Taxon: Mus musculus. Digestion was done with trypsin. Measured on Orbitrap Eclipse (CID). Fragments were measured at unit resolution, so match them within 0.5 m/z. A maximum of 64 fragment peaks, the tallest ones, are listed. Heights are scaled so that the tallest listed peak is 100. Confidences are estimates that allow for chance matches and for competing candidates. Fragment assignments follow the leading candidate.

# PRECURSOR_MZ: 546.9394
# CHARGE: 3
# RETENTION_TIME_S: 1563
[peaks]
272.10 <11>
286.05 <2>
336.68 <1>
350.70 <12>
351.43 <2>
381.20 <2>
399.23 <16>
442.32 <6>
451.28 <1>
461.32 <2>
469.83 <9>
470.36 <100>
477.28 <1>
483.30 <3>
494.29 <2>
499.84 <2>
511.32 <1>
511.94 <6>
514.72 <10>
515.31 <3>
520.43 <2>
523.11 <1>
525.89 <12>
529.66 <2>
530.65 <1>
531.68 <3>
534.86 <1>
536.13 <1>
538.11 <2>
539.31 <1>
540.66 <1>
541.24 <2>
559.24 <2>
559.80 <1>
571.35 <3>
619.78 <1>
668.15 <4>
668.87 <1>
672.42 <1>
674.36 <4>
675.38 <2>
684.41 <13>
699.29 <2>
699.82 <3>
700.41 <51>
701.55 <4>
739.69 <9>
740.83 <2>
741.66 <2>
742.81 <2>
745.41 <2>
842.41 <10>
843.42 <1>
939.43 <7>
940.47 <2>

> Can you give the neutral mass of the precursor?
From (m/z − 1.00728) × 3 we get 1637.796 Da.

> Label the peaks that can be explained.
y_2 +PR at 272.10, y_5 +SAE at 559.24, y_6 +D at 674.36, y_7 +A at 745.41, y_8 +P at 842.41, y_9 +P at 939.43, y_9(2+) at 470.36, b_1 +(+304.21)-H at 442.32, b_2 +E at 571.35, b_3 +E at 700.41, b_3(2+) at 350.70, b_4(2+) +P at 399.23, b_6(2+) +PA at 483.30, b_10(2+) at 684.41, y_9-H2O(2+) at 461.32, y_10-H2O(2+) at 525.89, b_3 isotope at 701.55, y_8 isotope at 843.42, y_9 isotope at 940.47

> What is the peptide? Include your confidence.
(+304.21)-HEEPPADSAEPR
Confidence: 99%

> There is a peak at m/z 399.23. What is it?
m/z 399.23 corresponds to b_4(2+), i.e. the first 4 residues (HEEP), charge 2+.

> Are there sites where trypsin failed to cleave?
The peptide contains none.